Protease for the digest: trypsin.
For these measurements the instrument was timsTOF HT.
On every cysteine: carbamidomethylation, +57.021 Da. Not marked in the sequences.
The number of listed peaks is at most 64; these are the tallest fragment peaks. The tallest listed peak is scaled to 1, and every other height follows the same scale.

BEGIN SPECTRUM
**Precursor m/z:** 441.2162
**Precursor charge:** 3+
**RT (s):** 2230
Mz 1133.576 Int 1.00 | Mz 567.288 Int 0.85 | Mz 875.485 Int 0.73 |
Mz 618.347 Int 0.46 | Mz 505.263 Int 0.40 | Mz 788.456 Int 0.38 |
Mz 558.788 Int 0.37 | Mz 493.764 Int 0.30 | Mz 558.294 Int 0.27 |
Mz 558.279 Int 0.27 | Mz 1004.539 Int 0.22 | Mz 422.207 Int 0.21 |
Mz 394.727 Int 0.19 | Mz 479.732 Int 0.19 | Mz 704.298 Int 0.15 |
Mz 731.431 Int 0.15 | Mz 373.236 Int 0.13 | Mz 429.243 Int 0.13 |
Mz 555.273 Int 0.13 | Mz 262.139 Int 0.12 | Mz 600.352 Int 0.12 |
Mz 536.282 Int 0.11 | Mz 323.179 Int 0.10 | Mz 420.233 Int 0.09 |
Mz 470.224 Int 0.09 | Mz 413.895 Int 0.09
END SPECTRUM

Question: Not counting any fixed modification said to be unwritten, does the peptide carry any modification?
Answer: No modifications to list.

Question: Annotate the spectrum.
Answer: y2 at 262.139, y4 at 505.263, y5 at 618.347, y6 at 731.431, y7 at 788.456, y7++ at 394.727, y8 at 875.485, y9 at 1004.539, y10 at 1133.576, y10++ at 567.288, y11+++ at 422.207, b7 at 704.298, y8-H2O++ at 429.243, y9-H2O++ at 493.764, y10-H2O++ at 558.279

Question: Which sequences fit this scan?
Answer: GMEESGLIDKDK (0.99)